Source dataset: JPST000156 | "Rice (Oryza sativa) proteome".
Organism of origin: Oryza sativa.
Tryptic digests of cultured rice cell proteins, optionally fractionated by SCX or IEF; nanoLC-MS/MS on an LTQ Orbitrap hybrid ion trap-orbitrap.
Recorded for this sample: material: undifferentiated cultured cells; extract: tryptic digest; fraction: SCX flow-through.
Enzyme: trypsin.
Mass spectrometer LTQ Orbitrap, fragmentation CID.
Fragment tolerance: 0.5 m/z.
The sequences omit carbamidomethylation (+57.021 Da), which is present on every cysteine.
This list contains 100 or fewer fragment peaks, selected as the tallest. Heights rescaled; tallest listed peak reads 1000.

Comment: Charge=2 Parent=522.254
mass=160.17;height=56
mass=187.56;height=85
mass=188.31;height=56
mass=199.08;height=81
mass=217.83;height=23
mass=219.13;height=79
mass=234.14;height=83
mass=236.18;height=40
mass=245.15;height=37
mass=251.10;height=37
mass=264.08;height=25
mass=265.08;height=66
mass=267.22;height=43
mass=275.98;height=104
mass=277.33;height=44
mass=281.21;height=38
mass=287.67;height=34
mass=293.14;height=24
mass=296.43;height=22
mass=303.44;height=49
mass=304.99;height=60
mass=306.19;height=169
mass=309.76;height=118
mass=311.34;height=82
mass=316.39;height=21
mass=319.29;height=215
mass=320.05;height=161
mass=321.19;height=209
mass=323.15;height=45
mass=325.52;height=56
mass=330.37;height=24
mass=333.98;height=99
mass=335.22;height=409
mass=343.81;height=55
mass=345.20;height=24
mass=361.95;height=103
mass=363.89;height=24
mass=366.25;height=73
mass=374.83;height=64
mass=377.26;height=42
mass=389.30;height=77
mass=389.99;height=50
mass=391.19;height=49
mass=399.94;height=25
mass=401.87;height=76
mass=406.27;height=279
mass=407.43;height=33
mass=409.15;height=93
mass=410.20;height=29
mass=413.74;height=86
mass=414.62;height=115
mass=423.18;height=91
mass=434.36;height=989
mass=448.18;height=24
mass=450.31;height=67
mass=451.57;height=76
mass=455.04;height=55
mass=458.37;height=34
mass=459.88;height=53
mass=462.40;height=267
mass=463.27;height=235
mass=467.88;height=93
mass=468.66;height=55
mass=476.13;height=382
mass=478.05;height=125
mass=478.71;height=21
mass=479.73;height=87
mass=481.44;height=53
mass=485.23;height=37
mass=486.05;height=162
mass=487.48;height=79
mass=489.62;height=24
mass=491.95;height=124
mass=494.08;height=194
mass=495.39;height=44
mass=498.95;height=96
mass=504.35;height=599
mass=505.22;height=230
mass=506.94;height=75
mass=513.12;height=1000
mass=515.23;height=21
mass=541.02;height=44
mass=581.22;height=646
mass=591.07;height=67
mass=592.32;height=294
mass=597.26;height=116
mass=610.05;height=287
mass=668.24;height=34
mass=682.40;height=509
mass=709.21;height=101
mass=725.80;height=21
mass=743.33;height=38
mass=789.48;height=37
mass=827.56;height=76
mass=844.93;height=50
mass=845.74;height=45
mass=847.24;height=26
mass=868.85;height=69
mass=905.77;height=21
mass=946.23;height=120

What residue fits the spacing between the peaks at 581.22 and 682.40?
Gap: 101.18 | Match: threonine (T) | Residue mass: 101.05

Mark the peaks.
199.08 -> b(2), 335.22 -> y(2), 423.18 -> y(6)^2, 434.36 -> y(3), 513.12 -> precursor-18^2, 581.22 -> y(4), 592.32 -> b(5)-18, 682.40 -> y(5), 709.21 -> b(6)

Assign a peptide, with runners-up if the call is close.
(+42.01)-GVYTFVCR
Match confidence: 0.95

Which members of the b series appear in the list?
b2 and b6.